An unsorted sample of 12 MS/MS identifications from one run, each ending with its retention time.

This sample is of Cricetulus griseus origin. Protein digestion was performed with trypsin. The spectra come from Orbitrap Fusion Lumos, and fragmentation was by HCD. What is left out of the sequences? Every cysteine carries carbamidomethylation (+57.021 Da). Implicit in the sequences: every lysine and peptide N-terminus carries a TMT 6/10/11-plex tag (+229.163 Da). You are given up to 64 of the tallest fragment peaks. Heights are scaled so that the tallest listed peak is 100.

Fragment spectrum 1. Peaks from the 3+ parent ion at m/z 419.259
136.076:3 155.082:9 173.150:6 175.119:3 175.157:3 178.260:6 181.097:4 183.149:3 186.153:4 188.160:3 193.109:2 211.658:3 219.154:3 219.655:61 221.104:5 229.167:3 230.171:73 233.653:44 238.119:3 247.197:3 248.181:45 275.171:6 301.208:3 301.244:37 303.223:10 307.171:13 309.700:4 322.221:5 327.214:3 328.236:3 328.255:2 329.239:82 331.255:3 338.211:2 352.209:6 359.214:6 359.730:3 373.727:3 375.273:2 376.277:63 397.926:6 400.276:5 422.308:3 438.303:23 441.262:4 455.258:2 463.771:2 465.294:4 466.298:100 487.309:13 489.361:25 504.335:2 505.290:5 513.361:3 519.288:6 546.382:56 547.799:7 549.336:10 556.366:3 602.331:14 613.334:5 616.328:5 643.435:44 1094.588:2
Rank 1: VHM[+15.9949]PGLK 99%
Assigned peaks:
ion	m/z
b_2	466.298
b_1	329.239
cleaved tag	230.171
y_1	376.277
y_3	546.382
y_4	643.435
b_2 2+	233.653
a_1	301.244
y_2	489.361
a_2	438.303
b_3 2+	307.171
b_3-CH4SO	549.336
internal PG	155.082
prec-CH4SO 3+	397.926
y_4 2+	322.221
b_3	613.334
Recorded at 31.7 min

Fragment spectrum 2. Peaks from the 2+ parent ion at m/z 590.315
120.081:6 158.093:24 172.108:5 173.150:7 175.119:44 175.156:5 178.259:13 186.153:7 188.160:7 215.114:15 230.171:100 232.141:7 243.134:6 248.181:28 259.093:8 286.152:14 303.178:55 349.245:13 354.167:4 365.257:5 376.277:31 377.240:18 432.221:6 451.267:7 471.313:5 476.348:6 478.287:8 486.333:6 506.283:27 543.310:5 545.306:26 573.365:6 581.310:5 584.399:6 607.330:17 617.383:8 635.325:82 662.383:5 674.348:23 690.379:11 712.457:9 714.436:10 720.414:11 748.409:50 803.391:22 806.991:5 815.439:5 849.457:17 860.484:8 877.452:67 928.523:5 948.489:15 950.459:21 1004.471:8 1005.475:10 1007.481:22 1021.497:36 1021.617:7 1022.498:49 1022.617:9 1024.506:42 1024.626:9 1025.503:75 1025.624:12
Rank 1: FEELEAGR 99%
Assigned peaks:
ion	m/z
cleaved tag	230.171
b_3	635.325
b_5	877.452
y_3	303.178
b_4	748.409
y_1	175.119
b_2	506.283
y_5	545.306
y_1-NH3	158.093
y_6	674.348
y_7	803.391
b_1	377.240
a_3	607.330
a_5	849.457
y_2-NH3	215.114
b_6	948.489
y_3-NH3	286.152
a_1	349.245
a_4	720.414
internal EE	259.093
a_2	478.287
y_2	232.141
internal EL	243.134
imm. F	120.081
y_4	432.221
prec-H2O 2+	581.310
Recorded at 51.2 min

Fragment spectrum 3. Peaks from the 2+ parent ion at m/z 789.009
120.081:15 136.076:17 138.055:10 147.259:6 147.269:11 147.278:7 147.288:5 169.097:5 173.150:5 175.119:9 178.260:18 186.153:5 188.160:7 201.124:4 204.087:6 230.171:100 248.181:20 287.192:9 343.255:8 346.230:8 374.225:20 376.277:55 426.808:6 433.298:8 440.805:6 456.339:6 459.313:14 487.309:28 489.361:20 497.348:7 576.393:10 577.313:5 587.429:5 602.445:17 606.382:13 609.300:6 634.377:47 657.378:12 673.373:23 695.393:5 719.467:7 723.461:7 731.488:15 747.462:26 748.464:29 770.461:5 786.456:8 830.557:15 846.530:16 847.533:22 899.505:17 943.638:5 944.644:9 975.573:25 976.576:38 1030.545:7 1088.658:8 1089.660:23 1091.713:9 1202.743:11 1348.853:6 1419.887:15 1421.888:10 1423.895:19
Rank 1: GSLFIVELIK 99%
Assigned peaks:
ion	m/z
cleaved tag	230.171
y_1	376.277
b_4	634.377
b_3	487.309
b_5	747.462
b_7	975.573
b_2	374.225
y_2	489.361
y_3	602.445
b_6	846.530
imm. F	120.081
y_5	830.557
y_4	731.488
a_3	459.313
a_4	606.382
b_1	287.192
b_8	1088.658
a_2	346.230
a_5	719.467
y_6	943.638
Recorded at 79.1 min

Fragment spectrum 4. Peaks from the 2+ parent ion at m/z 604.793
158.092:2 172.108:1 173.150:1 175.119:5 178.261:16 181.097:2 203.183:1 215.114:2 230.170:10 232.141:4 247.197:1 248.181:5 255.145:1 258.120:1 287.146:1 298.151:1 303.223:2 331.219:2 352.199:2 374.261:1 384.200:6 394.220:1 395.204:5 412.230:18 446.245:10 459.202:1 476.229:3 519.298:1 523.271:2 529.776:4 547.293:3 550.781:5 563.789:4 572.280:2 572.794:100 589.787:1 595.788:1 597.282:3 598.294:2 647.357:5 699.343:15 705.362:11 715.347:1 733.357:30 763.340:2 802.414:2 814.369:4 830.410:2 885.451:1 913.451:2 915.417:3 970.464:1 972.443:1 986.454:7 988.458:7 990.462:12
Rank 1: TDTGEPM[+15.9949]GR 99%
Assigned peaks:
ion	m/z
prec-CH4SO 2+	572.794
b_5	733.357
y_4-CH4SO	412.230
y_7-CH4SO	699.343
a_5	705.362
b_2	446.245
cleaved tag	230.170
y_1	175.119
y_2	232.141
y_8-CH4SO	814.369
b_3	547.293
y_4	476.229
y_1-NH3	158.092
b_7-CH4SO	913.451
a_1	303.223
b_1	331.219
b_6	830.410
y_2-NH3	215.114
a_6	802.414
y_6-CH4SO	598.294
y_7	763.340
a_3	519.298
b_8-CH4SO	970.464
y_4-NH3	459.202
prec-H2O 2+	595.788
b_5-H2O	715.347
Recorded at 25.1 min

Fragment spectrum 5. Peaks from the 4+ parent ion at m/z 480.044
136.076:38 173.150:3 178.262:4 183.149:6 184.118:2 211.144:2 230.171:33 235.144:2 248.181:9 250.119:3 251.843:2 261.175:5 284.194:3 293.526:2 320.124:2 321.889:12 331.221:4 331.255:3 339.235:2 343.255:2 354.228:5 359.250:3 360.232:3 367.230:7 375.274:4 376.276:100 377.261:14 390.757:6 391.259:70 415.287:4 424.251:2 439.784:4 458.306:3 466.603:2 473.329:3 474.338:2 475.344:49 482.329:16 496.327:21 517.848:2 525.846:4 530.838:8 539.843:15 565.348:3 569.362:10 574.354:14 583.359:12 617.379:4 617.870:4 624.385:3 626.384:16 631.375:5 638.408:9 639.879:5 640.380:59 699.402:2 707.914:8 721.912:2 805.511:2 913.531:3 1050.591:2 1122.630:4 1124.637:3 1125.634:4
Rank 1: HGKPISSNYVK 99%
Assigned peaks:
ion	m/z
y_1	376.276
b_3 2+	391.259
b_8 2+	640.380
y_2	475.344
imm. Y	136.076
cleaved tag	230.171
b_5 2+	496.327
b_6 2+	539.843
b_7-H2O 2+	574.354
b_7 2+	583.359
y_3	638.408
b_6-H2O 2+	530.838
b_1	367.230
internal PI-CO	183.149
b_8-H2O 2+	631.375
b_3 3+	261.175
b_4 2+	439.784
internal GK	415.287
b_5 3+	331.221
b_6 3+	360.232
y_1-NH3	359.250
b_2	424.251
b_4 3+	293.526
b_1 2+	184.118
b_9 2+	721.912
internal PI	211.144
a_1	339.235
Recorded at 34.2 min

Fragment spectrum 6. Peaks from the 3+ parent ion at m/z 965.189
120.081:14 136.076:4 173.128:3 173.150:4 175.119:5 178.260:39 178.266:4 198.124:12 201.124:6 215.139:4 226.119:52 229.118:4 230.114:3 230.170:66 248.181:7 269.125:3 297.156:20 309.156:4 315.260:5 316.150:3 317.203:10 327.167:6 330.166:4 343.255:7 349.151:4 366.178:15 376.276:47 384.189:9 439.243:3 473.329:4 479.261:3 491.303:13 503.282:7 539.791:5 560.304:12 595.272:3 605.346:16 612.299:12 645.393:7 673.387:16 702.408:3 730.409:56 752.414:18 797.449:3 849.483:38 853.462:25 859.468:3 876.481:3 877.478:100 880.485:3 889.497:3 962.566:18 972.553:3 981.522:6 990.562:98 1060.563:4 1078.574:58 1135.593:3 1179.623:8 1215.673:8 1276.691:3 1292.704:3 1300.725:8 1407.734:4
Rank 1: SWGLGFLPQASIDLTPQTFNDK 99%
Assigned peaks:
ion	m/z
b_6	877.478
b_7	990.562
cleaved tag	230.170
y_7	1078.574
b_5	730.409
internal PQ	226.119
y_1	376.276
a_6	849.483
y_5	853.462
internal PQA	297.156
y_4	752.414
a_7	962.566
y_3	605.346
b_4	673.387
imm. F	120.081
y_2	491.303
internal PQASID	612.299
b_3	560.304
internal PQ-CO	198.124
b_1	317.203
internal PQAS	384.189
b_9	1215.673
y_8	1179.623
b_2	503.282
a_4	645.393
internal TPQ	327.167
internal SI	201.124
y_6	981.522
y_7 2+	539.791
internal DLT	330.166
internal TPQ-H2O	309.156
y_7-H2O	1060.563
y_10	1407.734
internal ID	229.118
internal LT	215.139
internal SID	316.150
internal SI-CO	173.128
y_9	1292.704
internal QT	230.114
b_6-H2O	859.468
b_7-H2O	972.553
Recorded at 78.5 min

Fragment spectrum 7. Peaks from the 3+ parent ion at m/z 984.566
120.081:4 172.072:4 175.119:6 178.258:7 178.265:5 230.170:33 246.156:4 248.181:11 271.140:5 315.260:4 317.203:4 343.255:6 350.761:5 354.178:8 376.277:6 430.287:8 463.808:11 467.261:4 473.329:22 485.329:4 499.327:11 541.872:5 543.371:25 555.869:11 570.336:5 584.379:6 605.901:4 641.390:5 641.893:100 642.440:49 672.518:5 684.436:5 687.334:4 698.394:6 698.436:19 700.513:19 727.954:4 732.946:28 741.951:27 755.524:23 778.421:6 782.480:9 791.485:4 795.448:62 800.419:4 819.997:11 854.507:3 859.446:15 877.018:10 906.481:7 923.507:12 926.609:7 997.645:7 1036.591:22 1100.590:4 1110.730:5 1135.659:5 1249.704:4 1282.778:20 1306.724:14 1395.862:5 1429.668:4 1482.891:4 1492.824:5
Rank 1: LKPEALGDISVGNVLQPGAGAIM[+15.9949]AR 99%
Assigned peaks:
ion	m/z
b_8 2+	641.893
y_9-CH4SO	795.448
cleaved tag	230.170
b_10-H2O 2+	732.946
b_10 2+	741.951
y_11-CH4SO	1036.591
b_8	1282.778
b_9 2+	698.436
b_2	700.513
y_9	859.446
y_14-CH4SO	1306.724
y_10-CH4SO	923.507
b_4 2+	463.808
b_12 2+	819.997
b_6 2+	555.869
b_5 2+	499.327
b_13 2+	877.018
b_11-H2O 2+	782.480
internal QPGA	354.178
b_5	997.645
b_4	926.609
y_8-CH4SO	698.394
y_1	175.119
b_7 2+	584.379
b_1	343.255
b_2 2+	350.761
internal VGN	271.140
y_16-CH4SO	1492.824
b_6	1110.730
a_2	672.518
y_6-CH4SO	570.336
y_12-CH4SO	1135.659
b_9	1395.862
a_1	315.260
internal PGAGAI	467.261
y_13-CH4SO	1249.704
b_10	1482.891
y_2	246.156
y_11	1100.590
internal GN	172.072
b_11 2+	791.485
Recorded at 65.4 min

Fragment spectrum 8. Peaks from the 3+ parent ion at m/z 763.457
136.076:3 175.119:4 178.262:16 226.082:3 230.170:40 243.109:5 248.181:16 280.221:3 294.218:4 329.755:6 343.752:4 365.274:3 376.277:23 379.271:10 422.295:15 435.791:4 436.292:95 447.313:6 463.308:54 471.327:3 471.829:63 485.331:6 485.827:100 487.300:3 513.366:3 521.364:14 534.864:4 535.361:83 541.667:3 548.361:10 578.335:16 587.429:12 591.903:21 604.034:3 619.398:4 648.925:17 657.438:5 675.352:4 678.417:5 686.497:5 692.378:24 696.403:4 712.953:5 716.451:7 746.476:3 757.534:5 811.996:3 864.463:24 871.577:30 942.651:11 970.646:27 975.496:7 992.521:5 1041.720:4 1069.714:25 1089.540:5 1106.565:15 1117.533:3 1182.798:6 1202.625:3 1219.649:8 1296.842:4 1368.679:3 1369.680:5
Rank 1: KVANVVINQTANDSK 99%
Assigned peaks:
ion	m/z
b_5 2+	485.827
b_4 2+	436.292
b_6 2+	535.361
y_2	463.308
cleaved tag	230.170
b_4	871.577
b_5	970.646
b_6	1069.714
y_4	692.378
y_6	864.463
y_1	376.277
b_7 2+	591.903
b_8 2+	648.925
y_3	578.335
y_8	1106.565
b_1	587.429
a_5	942.651
b_3 2+	379.271
y_9	1219.649
y_7-NH3	975.496
b_7	1182.798
y_8-NH3	1089.540
b_3	757.534
internal NQ	243.109
y_7	992.521
b_2	686.497
b_9 2+	712.953
b_8	1296.842
y_4-NH3	675.352
b_1 2+	294.218
b_2 2+	343.752
a_6	1041.720
y_9-NH3	1202.625
Recorded at 46.5 min

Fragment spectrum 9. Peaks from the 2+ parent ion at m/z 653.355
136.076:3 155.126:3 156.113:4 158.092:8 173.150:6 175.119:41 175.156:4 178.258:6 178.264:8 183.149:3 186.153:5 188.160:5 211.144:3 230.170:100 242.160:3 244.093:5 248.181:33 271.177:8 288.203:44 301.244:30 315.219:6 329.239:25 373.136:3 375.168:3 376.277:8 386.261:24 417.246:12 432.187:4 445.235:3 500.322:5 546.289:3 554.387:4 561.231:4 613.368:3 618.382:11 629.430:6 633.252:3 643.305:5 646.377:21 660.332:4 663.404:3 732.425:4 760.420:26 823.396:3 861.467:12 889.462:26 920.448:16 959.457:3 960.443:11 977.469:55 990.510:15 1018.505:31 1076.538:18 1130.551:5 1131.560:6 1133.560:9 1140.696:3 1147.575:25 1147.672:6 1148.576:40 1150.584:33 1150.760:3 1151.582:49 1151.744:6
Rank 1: VGPYNEELR 99%
Assigned peaks:
ion	m/z
cleaved tag	230.170
y_8	977.469
y_2	288.203
y_1	175.119
b_7	1018.505
a_1	301.244
b_6	889.462
b_5	760.420
b_1	329.239
b_2	386.261
b_4	646.377
y_7	920.448
a_7	990.510
y_3	417.246
a_6	861.467
a_4	618.382
y_8-NH3	960.443
y_1-NH3	158.092
y_2-NH3	271.177
internal NE	244.093
y_5-NH3	643.305
a_5	732.425
y_5	660.332
internal GPYN	432.187
y_6	823.396
internal PYN	375.168
internal NEE	373.136
y_8-H2O	959.457
y_4	546.289
imm. Y	136.076
internal PYNEE	633.252
Recorded at 44.5 min

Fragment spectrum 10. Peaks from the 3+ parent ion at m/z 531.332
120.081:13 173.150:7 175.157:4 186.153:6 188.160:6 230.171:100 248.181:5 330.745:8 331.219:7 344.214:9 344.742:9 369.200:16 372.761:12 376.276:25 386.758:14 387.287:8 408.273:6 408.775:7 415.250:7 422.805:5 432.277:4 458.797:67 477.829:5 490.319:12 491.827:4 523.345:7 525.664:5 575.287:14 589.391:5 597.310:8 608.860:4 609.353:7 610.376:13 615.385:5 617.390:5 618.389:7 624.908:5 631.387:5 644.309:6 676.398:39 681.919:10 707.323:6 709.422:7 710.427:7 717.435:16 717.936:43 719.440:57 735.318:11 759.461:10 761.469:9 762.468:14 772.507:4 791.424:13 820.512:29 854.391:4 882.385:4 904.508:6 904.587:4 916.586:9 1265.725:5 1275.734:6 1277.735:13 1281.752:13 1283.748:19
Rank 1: TKIDWNK 99%
Assigned peaks:
ion	m/z
cleaved tag	230.171
b_4 2+	458.797
y_3	676.398
y_1	376.276
y_4	791.424
y_2	490.319
b_2 2+	344.742
b_4	916.586
b_1	331.219
y_5	904.508
y_6 2+	631.387
b_6 2+	608.860
Recorded at 47.4 min

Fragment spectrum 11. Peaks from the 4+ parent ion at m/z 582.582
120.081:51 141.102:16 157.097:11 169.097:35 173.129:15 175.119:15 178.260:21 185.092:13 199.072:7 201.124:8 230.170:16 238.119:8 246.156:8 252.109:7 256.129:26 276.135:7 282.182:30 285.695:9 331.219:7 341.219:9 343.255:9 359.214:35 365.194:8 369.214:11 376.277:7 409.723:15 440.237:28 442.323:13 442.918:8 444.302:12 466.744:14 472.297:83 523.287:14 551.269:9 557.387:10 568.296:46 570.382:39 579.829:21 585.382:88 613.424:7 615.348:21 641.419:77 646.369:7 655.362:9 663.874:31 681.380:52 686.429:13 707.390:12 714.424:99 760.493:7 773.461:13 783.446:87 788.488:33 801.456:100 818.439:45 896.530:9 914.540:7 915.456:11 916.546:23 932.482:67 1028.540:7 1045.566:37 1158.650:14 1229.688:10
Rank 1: ELLESISPALLNHLQGHAR 99%
Assigned peaks:
ion	m/z
b_5	801.456
b_4	714.424
b_3	585.382
b_5-H2O	783.446
b_2	472.297
y_8	932.482
y_6	681.380
y_5	568.296
y_7	818.439
y_9	1045.566
b_1	359.214
internal PA	169.097
y_12 2+	663.874
internal PAL	282.182
y_4	440.237
internal SPA	256.129
y_11 2+	615.348
y_10 2+	579.829
internal PA-CO	141.102
cleaved tag	230.170
y_1	175.119
y_7 2+	409.723
internal SI-CO	173.129
y_9 2+	523.287
y_8 2+	466.744
y_10	1158.650
a_5	773.461
internal SP	185.092
a_4	686.429
a_2	444.302
y_13 2+	707.390
y_8-NH3	915.456
internal SP-CO	157.097
internal ISPA	369.214
y_11	1229.688
a_3	557.387
b_6-H2O	896.530
y_5-NH3	551.269
internal LLN	341.219
y_12-NH3 2+	655.362
y_2	246.156
y_12 3+	442.918
internal LNH	365.194
internal SI	201.124
internal SPA-H2O	238.119
internal NH	252.109
b_6	914.540
a_1	331.219
y_5-NH3 2+	276.135
internal PALLNH	646.369
y_9-NH3	1028.540
Recorded at 66.2 min

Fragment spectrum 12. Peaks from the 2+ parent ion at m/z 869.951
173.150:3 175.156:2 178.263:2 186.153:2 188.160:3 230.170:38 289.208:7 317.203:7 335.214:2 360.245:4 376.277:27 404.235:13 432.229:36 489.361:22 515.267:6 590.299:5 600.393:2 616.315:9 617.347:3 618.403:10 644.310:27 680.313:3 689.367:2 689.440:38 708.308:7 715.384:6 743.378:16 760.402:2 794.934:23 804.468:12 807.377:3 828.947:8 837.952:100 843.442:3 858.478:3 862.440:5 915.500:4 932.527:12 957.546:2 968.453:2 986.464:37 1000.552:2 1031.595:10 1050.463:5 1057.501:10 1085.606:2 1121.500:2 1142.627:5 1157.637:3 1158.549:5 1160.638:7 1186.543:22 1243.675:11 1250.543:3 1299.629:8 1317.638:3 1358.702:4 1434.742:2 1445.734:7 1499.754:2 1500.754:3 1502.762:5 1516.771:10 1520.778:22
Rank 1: SDM[+15.9949]EVQDAELK 99%
Assigned peaks:
ion	m/z
prec-CH4SO 2+	837.952
cleaved tag	230.170
y_4	689.440
b_7-CH4SO	986.464
b_2	432.229
b_4-CH4SO	644.310
y_1	376.277
y_2	489.361
b_9-CH4SO	1186.543
b_5-CH4SO	743.378
a_2	404.235
y_6	932.527
y_5	804.468
y_9-CH4SO	1243.675
b_8-CH4SO	1057.501
y_7	1031.595
y_3	618.403
b_10-CH4SO	1299.629
b_1	317.203
a_1	289.208
y_8	1160.638
b_4	708.308
b_3-CH4SO	515.267
b_7	1050.463
y_8-H2O	1142.627
y_6-NH3	915.500
y_10-CH4SO	1358.702
b_5	807.377
b_9	1250.543
a_4	680.313
b_8	1121.500
y_3-H2O	600.393
Recorded at 42.2 min